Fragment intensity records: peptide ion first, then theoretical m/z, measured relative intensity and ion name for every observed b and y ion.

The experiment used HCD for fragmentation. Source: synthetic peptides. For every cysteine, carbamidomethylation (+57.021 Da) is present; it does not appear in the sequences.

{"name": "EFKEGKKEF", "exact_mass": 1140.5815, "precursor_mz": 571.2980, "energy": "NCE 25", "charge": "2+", "ms2": [[166.086, 9, "y(1)"], [277.118, 47, "b(2)"], [295.129, 17, "y(2)"], [423.224, 22, "y(3)"], [424.237, 14, "b(7)++"], [433.243, 62, "y(7)++"], [488.759, 82, "b(8)++"], [506.777, 100, "y(8)++"], [608.340, 41, "y(5)"], [719.372, 20, "b(6)"], [737.383, 53, "y(6)"], [847.467, 30, "b(7)"], [865.478, 41, "y(7)"], [976.510, 10, "b(8)"]]}

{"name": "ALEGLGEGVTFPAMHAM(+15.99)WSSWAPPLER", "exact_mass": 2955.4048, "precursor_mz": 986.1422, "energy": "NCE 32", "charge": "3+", "ms2": [[175.119, 19, "y(1)"], [185.128, 34, "b(2)"], [304.162, 4, "y(2)"], [314.171, 4, "b(3)"], [371.193, 30, "b(4)"], [484.277, 5, "b(5)"], [514.298, 13, "y(4)"], [541.298, 3, "b(6)"], [611.351, 100, "y(5)"], [670.341, 3, "b(7)"], [682.388, 26, "y(6)"], [792.375, 10, "y(13)++"], [857.895, 5, "y(14)++"], [868.468, 13, "y(7)"], [893.414, 3, "y(15)++"], [941.940, 44, "y(16)++"], [955.500, 17, "y(8)"], [1015.474, 16, "y(17)++"], [1042.532, 24, "y(9)"], [1065.998, 12, "y(18)++"], [1115.532, 5, "y(19)++"], [1144.043, 14, "y(20)++"], [1208.564, 8, "y(21)++"], [1228.611, 21, "y(10)"], [1237.075, 16, "y(22)++"], [1322.128, 4, "y(24)++"], [1375.646, 10, "y(11)"], [1446.683, 14, "y(12)"], [1583.742, 8, "y(13)"], [1882.873, 8, "y(16)"]]}

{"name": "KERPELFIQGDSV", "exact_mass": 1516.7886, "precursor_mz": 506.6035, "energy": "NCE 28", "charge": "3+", "ms2": [[118.086, 70, "y(1)"], [205.118, 68, "y(2)"], [320.145, 1, "y(3)"], [377.167, 2, "y(4)"], [377.216, 4, "b(6)++"], [414.246, 3, "b(3)"], [450.751, 36, "b(7)++"], [505.225, 9, "y(5)"], [507.293, 80, "b(8)++"], [571.322, 58, "b(9)++"], [599.833, 22, "b(10)++"], [640.341, 5, "b(5)"], [657.346, 100, "b(11)++"], [700.862, 53, "b(12)++"], [753.425, 8, "b(6)"], [765.378, 54, "y(7)"], [900.494, 16, "b(7)"], [1013.578, 14, "b(8)"]]}

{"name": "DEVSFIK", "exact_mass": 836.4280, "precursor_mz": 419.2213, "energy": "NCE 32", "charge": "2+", "ms2": [[147.113, 57, "y(1)"], [245.077, 100, "b(2)"], [260.197, 61, "y(2)"], [344.145, 6, "b(3)"], [407.265, 25, "y(3)"], [431.177, 3, "b(4)"], [494.297, 97, "y(4)"], [593.366, 87, "y(5)"], [722.408, 4, "y(6)"]]}

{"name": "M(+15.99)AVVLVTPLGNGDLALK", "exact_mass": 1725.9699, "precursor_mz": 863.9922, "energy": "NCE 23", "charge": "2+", "ms2": [[147.113, 3, "y(1)"], [219.080, 16, "b(2)"], [260.197, 4, "y(2)"], [318.148, 51, "b(3)"], [331.234, 4, "y(3)"], [417.217, 41, "b(4)"], [444.318, 3, "y(4)"], [530.301, 50, "b(5)"], [616.366, 1, "y(6)"], [629.369, 56, "b(6)"], [705.422, 3, "y(14)++"], [730.409, 42, "y(7)"], [754.956, 3, "y(15)++"], [787.431, 7, "y(8)"], [900.515, 1, "y(9)"], [940.554, 3, "b(9)"], [997.568, 100, "y(10)"], [1098.615, 99, "y(11)"], [1197.684, 60, "y(12)"], [1310.768, 50, "y(13)"], [1409.836, 41, "y(14)"], [1467.788, 1, "b(15)"], [1508.905, 4, "y(15)"], [1580.872, 3, "b(16)"]]}

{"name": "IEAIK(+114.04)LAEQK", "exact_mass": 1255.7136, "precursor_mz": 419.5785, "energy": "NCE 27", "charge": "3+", "ms2": [[147.113, 18, "y(1)"], [238.129, 2, "y(4)++"], [243.134, 76, "b(2)"], [275.171, 30, "y(2)"], [294.671, 2, "y(5)++"], [314.171, 50, "b(3)"], [335.200, 3, "b(5)++"], [404.214, 22, "y(3)"], [415.740, 26, "y(6)++"], [427.255, 31, "b(4)"], [472.282, 28, "y(7)++"], [475.251, 97, "y(4)"], [507.801, 23, "y(8)++"], [588.335, 100, "y(5)"], [669.393, 11, "b(5)"], [830.473, 49, "y(6)"], [943.557, 6, "y(7)"]]}

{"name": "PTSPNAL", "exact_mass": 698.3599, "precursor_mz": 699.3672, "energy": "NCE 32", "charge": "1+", "ms2": [[199.108, 3, "b(2)"], [203.139, 2, "y(2)"], [286.140, 11, "b(3)"], [317.182, 10, "y(3)"], [383.193, 2, "b(4)"], [414.235, 100, "y(4)"], [497.235, 9, "b(5)"], [501.267, 27, "y(5)"], [568.273, 18, "b(6)"], [602.314, 1, "y(6)"]]}